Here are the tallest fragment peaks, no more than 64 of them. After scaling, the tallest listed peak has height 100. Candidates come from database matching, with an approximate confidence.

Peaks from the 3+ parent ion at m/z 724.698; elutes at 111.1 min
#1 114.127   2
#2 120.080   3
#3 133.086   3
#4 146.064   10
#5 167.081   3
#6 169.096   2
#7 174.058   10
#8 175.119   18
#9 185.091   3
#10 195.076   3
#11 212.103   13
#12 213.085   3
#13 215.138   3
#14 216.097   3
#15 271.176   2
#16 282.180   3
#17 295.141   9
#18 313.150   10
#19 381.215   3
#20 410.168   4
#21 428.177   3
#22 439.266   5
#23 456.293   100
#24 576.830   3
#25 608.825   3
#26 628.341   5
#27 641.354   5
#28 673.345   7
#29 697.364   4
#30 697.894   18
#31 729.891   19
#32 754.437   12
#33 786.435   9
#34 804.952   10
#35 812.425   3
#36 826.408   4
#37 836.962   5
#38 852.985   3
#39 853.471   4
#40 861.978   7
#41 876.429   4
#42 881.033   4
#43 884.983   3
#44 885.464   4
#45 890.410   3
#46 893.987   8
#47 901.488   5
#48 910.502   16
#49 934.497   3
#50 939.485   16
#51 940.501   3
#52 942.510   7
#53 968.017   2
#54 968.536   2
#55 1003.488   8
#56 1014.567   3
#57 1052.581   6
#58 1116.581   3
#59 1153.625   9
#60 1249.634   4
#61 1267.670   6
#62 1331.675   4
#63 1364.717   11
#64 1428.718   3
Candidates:
  (ac)-MDPNTIIEALRGTM(ox)DPALR (99%)
Calculated mass: 2171.0715 Da
Bond coverage: 11 of 18
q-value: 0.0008
Source protein: Importin-7 (Ipo7, Q9EPL8)
Protein positions: 1-19
Residues whose order the peaks leave open: A9-R11, G12-D15, P16-L18
Fragment matches: y4 = 456.293; y13 2+ = 729.891; y13-CH4SO 2+ = 697.894; y1 = 175.119; y17-CH4SO 2+ = 910.502; int(PN) = 212.103; y14-CH4SO 2+ = 754.437; b1 = 174.058; a1 = 146.064; int(PNT) = 313.150; int(PNT-H2O) = 295.141; y14 2+ = 786.435; y16 2+ = 893.987; y12 2+ = 673.345; y17 2+ = 942.510; y16-CH4SO 2+ = 861.978; y15 2+ = 836.962; y4-NH3 = 439.266; y12-CH4SO 2+ = 641.354; y16-NH3 2+ = 885.464; y8 = 876.429; y11-CH4SO 2+ = 576.830; int(DPNT) = 428.177; int(DP-CO) = 185.091; int(DP) = 213.085; y11 2+ = 608.825; y8-CH4SO = 812.425; y16-H2O 2+ = 884.983; int(PAL) = 282.180; int(TI) = 215.138; int(NT) = 216.097; y2-NH3 = 271.176; int(PA) = 169.096

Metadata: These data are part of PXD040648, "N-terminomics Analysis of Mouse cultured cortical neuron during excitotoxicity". The biological material was derived from Mus musculus. Conditions of this sample: strain: C57BL/6; material: primary cortical neurons (embryonic, 7 days in vitro); medium: neurobasal medium with B27; extract: N-terminal peptide enrichment (TAILS); fraction: fraction 2. Peptides were generated by digestion with trypsin. Instrument: LTQ Orbitrap; fragmentation: HCD.